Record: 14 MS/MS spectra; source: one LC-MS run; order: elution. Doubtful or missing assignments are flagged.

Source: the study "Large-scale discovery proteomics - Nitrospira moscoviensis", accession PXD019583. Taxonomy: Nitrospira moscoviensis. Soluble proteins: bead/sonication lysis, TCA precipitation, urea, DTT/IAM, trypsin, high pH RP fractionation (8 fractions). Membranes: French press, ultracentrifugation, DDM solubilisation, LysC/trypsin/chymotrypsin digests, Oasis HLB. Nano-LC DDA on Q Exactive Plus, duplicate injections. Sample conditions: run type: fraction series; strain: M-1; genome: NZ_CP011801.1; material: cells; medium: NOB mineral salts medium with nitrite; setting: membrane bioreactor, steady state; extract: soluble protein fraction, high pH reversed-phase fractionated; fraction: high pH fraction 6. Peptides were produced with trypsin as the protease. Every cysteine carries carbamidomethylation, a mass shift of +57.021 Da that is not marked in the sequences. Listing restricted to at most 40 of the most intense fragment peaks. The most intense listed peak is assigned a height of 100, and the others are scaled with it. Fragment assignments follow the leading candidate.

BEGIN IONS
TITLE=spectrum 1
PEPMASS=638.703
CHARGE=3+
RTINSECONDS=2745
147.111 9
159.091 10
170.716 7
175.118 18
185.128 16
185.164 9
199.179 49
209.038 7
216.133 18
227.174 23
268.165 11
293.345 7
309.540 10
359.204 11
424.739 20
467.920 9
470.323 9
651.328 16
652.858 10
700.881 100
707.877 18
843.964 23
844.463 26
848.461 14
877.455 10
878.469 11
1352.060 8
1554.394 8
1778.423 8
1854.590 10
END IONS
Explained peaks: y1 (175.118), int. IA (185.128), a2 (199.179), int. SK (216.133), b2 (227.174), int. PGL (268.165), y3 (359.204), y7^2 (424.739), y13^2 (700.881), y16^2 (843.964), y16^2 13C (844.463), y7 (848.461)
Peptide: LIASKPGLVADVAYRPSR isolated at M+1, 90%

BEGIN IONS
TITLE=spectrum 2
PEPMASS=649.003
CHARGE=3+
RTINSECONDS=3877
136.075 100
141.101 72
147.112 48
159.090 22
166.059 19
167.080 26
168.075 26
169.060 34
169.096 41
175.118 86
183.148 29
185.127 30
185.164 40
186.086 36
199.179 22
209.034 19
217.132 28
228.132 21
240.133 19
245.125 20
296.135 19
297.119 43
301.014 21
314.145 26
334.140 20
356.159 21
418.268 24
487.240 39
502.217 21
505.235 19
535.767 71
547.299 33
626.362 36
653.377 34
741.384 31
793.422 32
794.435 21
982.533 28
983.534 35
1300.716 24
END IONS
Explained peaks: immonium Y (136.075), y1 (147.112), b2-H2O (168.075), b2-NH3 (169.060), b2 (186.086), b3-H2O (296.135), b3-NH3 (297.119), b3 (314.145), y4 (418.268), y6 (626.362), y7 (741.384), y9 (982.533), y9 13C (983.534)
Peptide: QGQPAYGFLLQDHAGTLK isolated at M+1, 90%

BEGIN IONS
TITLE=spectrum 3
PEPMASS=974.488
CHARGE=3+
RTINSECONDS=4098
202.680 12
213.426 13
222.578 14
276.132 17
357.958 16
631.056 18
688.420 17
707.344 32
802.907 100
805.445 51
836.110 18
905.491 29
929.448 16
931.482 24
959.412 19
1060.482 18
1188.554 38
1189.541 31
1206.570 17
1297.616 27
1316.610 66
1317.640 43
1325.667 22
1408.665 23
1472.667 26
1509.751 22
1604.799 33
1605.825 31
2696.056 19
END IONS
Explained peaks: b13^2 (707.344), y14^2 (802.907), y8 (905.491), b8 (929.448), b9 (1060.482), b11 (1188.554), y11 (1297.616), y14 (1604.799), b15-H2O (1605.825)
Peptide: DRPAFNEVMGAKPPINYDAMTLKGER isolated at M+1, 90%

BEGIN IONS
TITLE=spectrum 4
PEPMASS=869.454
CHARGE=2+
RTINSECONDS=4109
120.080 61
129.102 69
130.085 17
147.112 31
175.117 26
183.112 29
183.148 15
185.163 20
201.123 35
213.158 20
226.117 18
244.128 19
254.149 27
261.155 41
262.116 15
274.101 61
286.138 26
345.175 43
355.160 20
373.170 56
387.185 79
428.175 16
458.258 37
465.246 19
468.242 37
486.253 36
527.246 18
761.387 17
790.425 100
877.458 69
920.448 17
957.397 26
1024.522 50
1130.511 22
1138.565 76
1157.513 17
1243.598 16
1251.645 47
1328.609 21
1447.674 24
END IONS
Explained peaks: immonium F (120.080), y1-H2O (129.102), y1-NH3 (130.085), y1 (147.112), b2-H2O (183.112), int. VI-CO (185.163), b2 (201.123), int. VI (213.158), b3-H2O (254.149), int. NF (262.116), int. SAD (274.101), int. ADV (286.138), int. SADV (373.170), b4 (387.185), a5 (458.258), b5-H2O (468.242), b5 (486.253), y8 (790.425), y9 (877.458), y10 (1024.522), y11 (1138.565), y12 (1251.645)
Peptide: LSADVINFSPSSSSVVK isolated at M+1, 99%

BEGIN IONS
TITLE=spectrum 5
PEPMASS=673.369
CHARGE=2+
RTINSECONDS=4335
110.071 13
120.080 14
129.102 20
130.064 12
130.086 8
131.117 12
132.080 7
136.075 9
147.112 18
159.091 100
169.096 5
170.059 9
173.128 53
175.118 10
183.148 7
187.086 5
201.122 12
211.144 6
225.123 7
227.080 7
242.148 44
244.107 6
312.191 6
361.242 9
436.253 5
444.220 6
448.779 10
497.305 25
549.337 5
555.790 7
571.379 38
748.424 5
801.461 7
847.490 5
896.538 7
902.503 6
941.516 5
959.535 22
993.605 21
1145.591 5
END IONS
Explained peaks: y1-H2O (129.102), y1-NH3 (130.086), y1 (147.112), immonium W (159.091), a2 (173.128), int. PL-CO (183.148), b2 (201.122), int. PL (211.144), int. WG (244.107), int. PLT (312.191), y3 (361.242), b4 (444.220), y5 (571.379), y7 (801.461), y8 (902.503), y9-H2O (941.516), y9 (959.535)
Peptide: SLWGTTEPLTLK, 99%

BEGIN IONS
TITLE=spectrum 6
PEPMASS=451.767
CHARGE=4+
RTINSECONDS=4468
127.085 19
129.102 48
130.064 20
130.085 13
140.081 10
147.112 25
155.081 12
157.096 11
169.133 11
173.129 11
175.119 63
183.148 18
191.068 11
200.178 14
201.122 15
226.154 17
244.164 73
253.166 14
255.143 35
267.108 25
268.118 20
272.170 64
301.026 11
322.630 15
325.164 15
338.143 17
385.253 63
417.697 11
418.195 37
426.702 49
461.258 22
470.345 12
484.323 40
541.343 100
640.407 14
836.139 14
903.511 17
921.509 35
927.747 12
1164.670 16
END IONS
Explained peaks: a2 (127.085), int. VG-CO (129.102), b2 (155.081), int. VG (157.096), y1 (175.119), y2-NH3 (255.143), y2 (272.170), y3 (385.253), b9^2 (461.258), y4 (484.323), y5 (541.343), y6 (640.407), b9 (921.509)
Peptide: GPADIRPITIEVGVLPR isolated at M+1, 99%

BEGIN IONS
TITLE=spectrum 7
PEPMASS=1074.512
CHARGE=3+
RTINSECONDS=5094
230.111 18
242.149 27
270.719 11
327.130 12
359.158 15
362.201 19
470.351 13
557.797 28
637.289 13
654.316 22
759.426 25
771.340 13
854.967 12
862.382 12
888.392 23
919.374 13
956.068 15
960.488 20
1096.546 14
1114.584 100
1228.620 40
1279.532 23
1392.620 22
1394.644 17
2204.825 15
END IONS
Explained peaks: int. TQ (230.111), int. IQ (242.149), y3 (362.201), y12^2 (557.797), y8 (759.426), b8 (888.392), y10 (960.488), y12-H2O (1096.546), y12 (1114.584), y13 (1228.620), b11 (1279.532), b12 (1392.620)
Peptide: GHMGITQYEDFIQTDAAINPGNSGGALVNTK isolated at M+2, 55%

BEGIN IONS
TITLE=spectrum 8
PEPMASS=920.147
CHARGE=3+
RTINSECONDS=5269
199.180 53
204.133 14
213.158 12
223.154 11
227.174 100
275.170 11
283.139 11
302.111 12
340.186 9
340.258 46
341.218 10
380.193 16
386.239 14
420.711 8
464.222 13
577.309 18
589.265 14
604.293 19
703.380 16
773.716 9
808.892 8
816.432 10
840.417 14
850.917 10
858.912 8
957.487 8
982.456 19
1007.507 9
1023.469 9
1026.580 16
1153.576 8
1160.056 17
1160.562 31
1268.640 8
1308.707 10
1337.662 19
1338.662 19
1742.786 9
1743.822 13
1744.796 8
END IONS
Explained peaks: a2 (199.180), y2 (204.133), int. IV (213.158), b2 (227.174), y3 (275.170), b3 (340.258), int. LEH (380.193), y8^2 (420.711), int. PGATH (464.222), int. PGATHL (577.309), y6 (604.293), y8 (840.417), y22^2 (1160.056), y22^2 13C (1160.562), b24-H2O^2 (1268.640), y13 (1337.662), y13 13C (1338.662)
Peptide: LIIVPGATHLFEEPGTLEHVAEEAGK isolated at M+1, 90%

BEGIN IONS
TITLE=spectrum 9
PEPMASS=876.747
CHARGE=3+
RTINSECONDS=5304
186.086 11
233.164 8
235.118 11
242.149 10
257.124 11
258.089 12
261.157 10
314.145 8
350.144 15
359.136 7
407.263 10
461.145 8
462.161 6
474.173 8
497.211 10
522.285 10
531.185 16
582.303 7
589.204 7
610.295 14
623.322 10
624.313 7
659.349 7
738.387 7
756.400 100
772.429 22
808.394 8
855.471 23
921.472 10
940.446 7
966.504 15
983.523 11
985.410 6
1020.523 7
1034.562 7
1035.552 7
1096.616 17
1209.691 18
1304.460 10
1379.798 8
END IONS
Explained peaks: int. QG (186.086), int. FL-CO (233.164), int. PH (235.118), int. LQ (242.149), b3 (257.124), int. PC (258.089), int. FL (261.157), b4 (314.145), int. PHD (350.144), int. PCT (359.136), y3 (407.263), int. QGCD (461.145), b5 (474.173), int. PHDF (497.211), y4 (522.285), int. PCTGD (531.185), b6 (589.204), int. PHDFL (610.295), y5 (659.349), y6-H2O (738.387), y6 (756.400), y7 (855.471), y8-NH3 (966.504), y8 (983.523), y9 (1096.616), y10 (1209.691), b14 (1304.460), y12 (1379.798)
Peptide: GAQGCDPCTGDGAGILLQVPHDFLK isolated at M+2, 99%

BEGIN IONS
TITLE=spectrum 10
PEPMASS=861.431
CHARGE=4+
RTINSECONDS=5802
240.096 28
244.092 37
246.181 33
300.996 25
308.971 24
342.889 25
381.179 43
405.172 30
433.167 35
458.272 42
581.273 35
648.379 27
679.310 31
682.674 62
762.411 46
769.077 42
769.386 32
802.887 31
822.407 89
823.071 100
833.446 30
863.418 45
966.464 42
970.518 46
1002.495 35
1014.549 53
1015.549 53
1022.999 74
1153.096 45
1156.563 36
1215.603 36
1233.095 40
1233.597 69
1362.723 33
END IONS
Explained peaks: y2 (246.181), int. PPGE (381.179), int. PDGY (433.167), b6 (679.310), y7 (762.411), y23^3 (822.407), y8 (833.446), b8 (863.418), y9 (970.518), y23^2 (1233.095), y23^2 13C (1233.597)
Peptide: FPDGYVLALPPGEQAMGEKIDELHAAGWTTVK isolated at M+2, 50% or FPDGYVLALPPGEQ(deam)AMGEKIDELHAAGWTTVK isolated at M+1, 5%

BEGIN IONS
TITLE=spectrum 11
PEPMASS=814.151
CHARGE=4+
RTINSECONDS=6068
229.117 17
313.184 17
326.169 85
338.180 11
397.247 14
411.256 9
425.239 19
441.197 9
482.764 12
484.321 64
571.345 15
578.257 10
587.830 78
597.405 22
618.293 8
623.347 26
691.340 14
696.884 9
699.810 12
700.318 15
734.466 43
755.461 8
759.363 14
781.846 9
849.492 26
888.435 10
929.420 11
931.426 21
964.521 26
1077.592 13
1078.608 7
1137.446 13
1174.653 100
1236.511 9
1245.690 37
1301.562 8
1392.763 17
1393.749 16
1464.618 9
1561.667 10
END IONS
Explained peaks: int. DL (229.117), b3 (326.169), int. PDLV (425.239), int. PLDD (441.197), y8^2 (482.764), y4 (484.321), int. PLDDH (578.257), y10^2 (587.830), y5 (597.405), y11^2 (623.347), int. PLDDHL (691.340), y12^2 (696.884), y6 (734.466), y7 (849.492), y8 (964.521), y9 (1077.592), y10 (1174.653), y11 (1245.690), y12 (1392.763)
Peptide: IPDLVAYQHTEDEYWFAPLDDHLPLVR isolated at M+1, 85% or IPDLVAYQ(deam)HTEDEYWFAPLDDHLPLVR, 5%

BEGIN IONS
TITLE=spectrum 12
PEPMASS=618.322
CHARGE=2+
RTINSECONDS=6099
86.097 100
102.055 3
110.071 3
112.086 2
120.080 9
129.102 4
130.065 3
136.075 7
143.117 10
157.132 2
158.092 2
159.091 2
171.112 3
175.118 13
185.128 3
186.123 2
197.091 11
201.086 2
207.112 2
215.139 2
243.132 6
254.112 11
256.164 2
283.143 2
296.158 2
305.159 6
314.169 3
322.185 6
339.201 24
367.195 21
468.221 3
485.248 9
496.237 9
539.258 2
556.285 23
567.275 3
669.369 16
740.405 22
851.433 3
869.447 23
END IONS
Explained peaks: immonium L/I (86.097), immonium E (102.055), immonium R-NH3 (112.086), immonium F (120.080), immonium Y (136.075), int. GI-CO (143.117), int. AI-CO (157.132), y1-NH3 (158.092), int. GI (171.112), y1 (175.118), int. AI (185.128), b2 (197.091), int. EA (201.086), int. IE-CO (215.139), int. IE (243.132), b3 (254.112), int. AIA (256.164), int. IEA-H2O (296.158), y2-NH3 (305.159), int. IEA (314.169), y2 (322.185), a4 (339.201), b4 (367.195), y3-NH3 (468.221), y3 (485.248), b5 (496.237), y4-NH3 (539.258), y4 (556.285), b6 (567.275), y5 (669.369), y6 (740.405), y7-H2O (851.433), y7 (869.447)
Peptide: VN(-nh3)GIEAIAYFR, 75%

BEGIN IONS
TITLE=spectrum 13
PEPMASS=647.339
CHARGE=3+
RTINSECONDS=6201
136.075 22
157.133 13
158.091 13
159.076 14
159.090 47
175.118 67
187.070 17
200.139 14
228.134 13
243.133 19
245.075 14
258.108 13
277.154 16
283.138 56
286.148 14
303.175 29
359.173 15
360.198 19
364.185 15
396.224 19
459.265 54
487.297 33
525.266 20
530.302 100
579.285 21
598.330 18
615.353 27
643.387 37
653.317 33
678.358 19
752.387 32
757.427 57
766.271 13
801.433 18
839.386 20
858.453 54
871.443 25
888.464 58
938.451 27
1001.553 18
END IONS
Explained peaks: y1-NH3 (158.091), a2 (159.076), y1 (175.118), b2 (187.070), int. QV-CO (200.139), int. QV (228.134), int. IE (243.133), int. EQ (258.108), int. PGQ (283.138), int. IMN (359.173), y3 (360.198), int. PGQI (396.224), y4 (459.265), int. PGQIE (525.266), y5 (530.302), y6 (643.387), y7 (757.427), b8 (839.386), y8-NH3 (871.443), y8 (888.464), b9 (938.451), y9 (1001.553)
Peptide: ADPGQIEQVIMNLAVNAR isolated at M+1, 99%

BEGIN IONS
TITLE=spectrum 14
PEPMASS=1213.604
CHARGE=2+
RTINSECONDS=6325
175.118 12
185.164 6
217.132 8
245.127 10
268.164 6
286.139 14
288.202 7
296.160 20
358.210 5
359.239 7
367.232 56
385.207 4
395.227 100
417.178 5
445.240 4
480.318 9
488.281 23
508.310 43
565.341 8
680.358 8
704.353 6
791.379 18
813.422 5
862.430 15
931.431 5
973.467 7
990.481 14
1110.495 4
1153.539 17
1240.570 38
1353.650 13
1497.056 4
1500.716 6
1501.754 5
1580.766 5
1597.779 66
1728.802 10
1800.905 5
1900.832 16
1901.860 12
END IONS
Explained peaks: y1 (175.118), int. PF-CO (217.132), int. PF (245.127), int. IGD (286.139), y2 (288.202), b3-NH3 (296.160), int. PFL (358.210), y3 (359.239), int. VIGD (385.207), b4-NH3 (395.227), int. IGDM (417.178), int. PFLS (445.240), y4 (488.281), b5-NH3 (508.310), b6-NH3 (565.341), b7-NH3 (680.358), y6 (704.353), y7 (791.379), y8 (862.430), y9-NH3 (973.467), y9 (990.481), y10 (1153.539), y11 (1240.570), y12 (1353.650), y13 (1500.716), y14-NH3 (1580.766), y14 (1597.779), y15 (1728.802), y17 (1900.832)
Peptide: QALVIGDMPFLSYQASTDEALR isolated at M+1, 98%